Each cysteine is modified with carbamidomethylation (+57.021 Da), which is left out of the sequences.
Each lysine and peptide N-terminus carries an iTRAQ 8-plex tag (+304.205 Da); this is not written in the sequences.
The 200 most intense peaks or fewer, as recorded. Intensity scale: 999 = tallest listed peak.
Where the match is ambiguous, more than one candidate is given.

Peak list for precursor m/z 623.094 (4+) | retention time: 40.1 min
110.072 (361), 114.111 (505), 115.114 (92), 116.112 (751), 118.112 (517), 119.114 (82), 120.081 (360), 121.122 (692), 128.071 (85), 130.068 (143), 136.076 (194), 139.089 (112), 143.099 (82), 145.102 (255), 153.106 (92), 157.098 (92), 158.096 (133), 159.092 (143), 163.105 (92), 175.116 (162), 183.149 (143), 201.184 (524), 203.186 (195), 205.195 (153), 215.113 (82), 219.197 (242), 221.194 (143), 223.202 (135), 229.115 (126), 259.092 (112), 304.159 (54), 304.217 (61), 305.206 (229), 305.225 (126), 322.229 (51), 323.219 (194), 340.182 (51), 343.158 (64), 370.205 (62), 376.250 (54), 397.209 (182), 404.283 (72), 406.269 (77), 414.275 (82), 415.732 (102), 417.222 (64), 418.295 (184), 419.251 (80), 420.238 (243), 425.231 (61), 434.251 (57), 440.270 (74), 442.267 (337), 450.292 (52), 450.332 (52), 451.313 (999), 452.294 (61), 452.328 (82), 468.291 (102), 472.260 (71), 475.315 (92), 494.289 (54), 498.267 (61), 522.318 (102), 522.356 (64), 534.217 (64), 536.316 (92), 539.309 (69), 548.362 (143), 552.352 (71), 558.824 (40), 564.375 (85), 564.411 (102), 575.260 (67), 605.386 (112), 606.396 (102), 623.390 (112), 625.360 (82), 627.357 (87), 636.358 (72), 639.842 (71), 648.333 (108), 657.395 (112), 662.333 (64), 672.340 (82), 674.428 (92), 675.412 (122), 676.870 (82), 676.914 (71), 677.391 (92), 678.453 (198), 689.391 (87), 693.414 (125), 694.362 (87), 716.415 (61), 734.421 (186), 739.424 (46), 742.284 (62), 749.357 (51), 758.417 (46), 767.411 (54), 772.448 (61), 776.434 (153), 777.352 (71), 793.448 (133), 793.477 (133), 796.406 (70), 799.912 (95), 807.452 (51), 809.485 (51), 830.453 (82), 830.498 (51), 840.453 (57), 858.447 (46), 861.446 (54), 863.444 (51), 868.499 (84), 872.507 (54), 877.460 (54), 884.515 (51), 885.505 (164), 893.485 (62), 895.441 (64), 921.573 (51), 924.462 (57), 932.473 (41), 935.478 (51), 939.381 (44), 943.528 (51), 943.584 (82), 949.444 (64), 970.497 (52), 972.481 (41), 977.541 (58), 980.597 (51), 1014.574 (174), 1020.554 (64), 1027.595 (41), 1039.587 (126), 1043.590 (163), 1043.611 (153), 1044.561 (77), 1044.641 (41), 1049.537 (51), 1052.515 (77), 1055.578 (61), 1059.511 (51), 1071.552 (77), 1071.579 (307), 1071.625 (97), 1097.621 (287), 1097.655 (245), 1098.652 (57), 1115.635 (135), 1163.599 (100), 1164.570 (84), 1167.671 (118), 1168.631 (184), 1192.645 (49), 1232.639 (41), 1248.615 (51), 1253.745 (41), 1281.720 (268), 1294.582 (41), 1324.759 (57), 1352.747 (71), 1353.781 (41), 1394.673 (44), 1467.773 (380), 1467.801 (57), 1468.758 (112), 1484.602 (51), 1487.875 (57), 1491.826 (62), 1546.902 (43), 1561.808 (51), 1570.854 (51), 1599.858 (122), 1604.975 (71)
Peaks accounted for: 451.313 -> y1 +K, 564.411 -> y2 +L, 678.453 -> y3 +N, 793.477 -> y4 +D, 419.251 -> b1 +N, 674.428 -> b3 +VR, 885.505 -> b5 +PN, 1071.579 -> b6 +W, 1168.631 -> b7 +P, 1281.720 -> b8 +L, 1352.747 -> b9 +A, 676.870 -> b9++, 776.434 -> y4-NH3, 977.541 -> y14-H2O++, 657.395 -> b3-NH3, 868.499 -> b5-NH3, 434.251 -> b5-H2O++, 840.453 -> b12-NH3++, 1043.590 -> a6, 1324.759 -> a9, 343.158 -> int(DNL), 159.092 -> immonium W, 114.111 -> tag reporter, 115.114 -> tag reporter, 116.112 -> tag reporter, 118.112 -> tag reporter, 119.114 -> tag reporter, 121.122 -> tag reporter
Proposed sequence: NVRPNWPLANMVDNLK
Confidence: 90%
Also possible: none found
Formula: C97[13C]14H181N31[15N]2O29S; Cleavages seen: 11 of 15; Taxon: Felis catus

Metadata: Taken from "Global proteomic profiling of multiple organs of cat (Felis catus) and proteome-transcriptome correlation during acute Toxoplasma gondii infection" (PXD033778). The sample was prepared from Felis catus. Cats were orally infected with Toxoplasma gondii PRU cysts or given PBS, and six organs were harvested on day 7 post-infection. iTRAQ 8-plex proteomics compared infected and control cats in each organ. The sample: time: 7 days post-infection. The proteins were cleaved with trypsin. The spectra were recorded on TripleTOF 5600.